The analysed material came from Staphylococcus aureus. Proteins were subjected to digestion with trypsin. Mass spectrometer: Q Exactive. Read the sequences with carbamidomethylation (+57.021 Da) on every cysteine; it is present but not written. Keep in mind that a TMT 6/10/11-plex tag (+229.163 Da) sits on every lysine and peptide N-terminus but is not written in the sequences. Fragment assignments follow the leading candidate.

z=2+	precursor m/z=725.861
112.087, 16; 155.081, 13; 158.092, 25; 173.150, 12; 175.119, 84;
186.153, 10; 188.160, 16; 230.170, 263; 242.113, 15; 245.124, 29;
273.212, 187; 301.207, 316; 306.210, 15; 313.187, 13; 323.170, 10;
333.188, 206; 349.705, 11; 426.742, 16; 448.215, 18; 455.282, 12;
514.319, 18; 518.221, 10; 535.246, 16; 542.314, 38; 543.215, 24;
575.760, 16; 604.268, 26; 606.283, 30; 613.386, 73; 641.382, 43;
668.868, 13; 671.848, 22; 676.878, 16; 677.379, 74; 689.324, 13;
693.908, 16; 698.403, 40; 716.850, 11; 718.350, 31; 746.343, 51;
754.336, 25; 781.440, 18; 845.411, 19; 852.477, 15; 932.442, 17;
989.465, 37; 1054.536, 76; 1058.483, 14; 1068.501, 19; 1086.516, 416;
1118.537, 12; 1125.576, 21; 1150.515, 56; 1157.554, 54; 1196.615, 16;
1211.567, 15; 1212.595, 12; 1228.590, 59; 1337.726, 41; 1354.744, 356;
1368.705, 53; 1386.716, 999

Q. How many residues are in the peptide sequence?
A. It has 13 residues.

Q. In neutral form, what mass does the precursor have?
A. M = (m/z − 1.00728) × 2 = 1449.707 Da.

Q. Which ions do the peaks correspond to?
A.
y1	175.119
y3	333.188
y4	448.215
y5	535.246
y6	606.283
y12	1150.515
y12^2+	575.760
b1	301.207
b3	455.282
b4	542.314
b5	641.382
b6	698.403
b10	1118.537
y1-NH3	158.092
y2-NH3	245.124
y5-NH3	518.221
y7-CH4SO	689.324
y8-CH4SO	746.343
y9-CH4SO	845.411
y10-CH4SO	932.442
y11-CH4SO	989.465
y12-CH4SO	1086.516
b7-CH4SO	781.440
b8-CH4SO	852.477
b10-CH4SO	1054.536
b11-CH4SO	1125.576
a1	273.212
a4	514.319
a5	613.386
prec-H2O^2+	716.850
int PGS	242.113
Imm-R-NH3	112.087
intact tag	230.170

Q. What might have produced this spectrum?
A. APGSVGM[Oxidation]ASDASR
Posterior probability: 99%

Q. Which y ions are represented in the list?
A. y1, y3, y4, y5, y6 and y12.

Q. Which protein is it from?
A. Large ribosomal subunit protein uL3 (rplC, P60448), residues 150 to 162.

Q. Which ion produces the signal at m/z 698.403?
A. The m/z 698.403 peak is b6, meaning the first 6 residues (APGSVG), charge 1+.

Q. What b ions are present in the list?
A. b1, b3, b4, b5, b6 and b10.